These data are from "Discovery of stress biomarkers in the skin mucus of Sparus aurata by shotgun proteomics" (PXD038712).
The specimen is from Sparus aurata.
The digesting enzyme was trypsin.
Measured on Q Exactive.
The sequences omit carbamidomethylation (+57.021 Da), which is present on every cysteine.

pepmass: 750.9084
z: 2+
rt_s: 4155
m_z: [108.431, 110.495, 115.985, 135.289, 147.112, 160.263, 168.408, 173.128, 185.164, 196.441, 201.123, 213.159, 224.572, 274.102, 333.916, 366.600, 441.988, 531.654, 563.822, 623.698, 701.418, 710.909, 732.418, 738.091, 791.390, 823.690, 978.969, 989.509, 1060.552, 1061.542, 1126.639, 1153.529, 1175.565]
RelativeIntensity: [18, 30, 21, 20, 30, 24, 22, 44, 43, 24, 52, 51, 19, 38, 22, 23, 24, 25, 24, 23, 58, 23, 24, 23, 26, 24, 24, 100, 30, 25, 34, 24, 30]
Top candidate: VLLDAPCSGTGVIAK, probability 90%
Modifications: only the fixed ones
Precursor error: +0.3 ppm
Intensity explained: 35%
Backbone bonds with an ion: 6 of 14
Protein match: NOP2 nucleolar protein homolog (yeast) (NOP2, A0A671WIP9)
Protein's organism: Sparus aurata
Stretches of unproven order: V1-L2, P6-C7, S8-A14
Matched peaks: 147.112 y1, 185.164 a2, 201.123 y2-NH3, 213.159 b2, 732.418 y8, 989.509 y10, 1060.552 y11, 1175.565 y12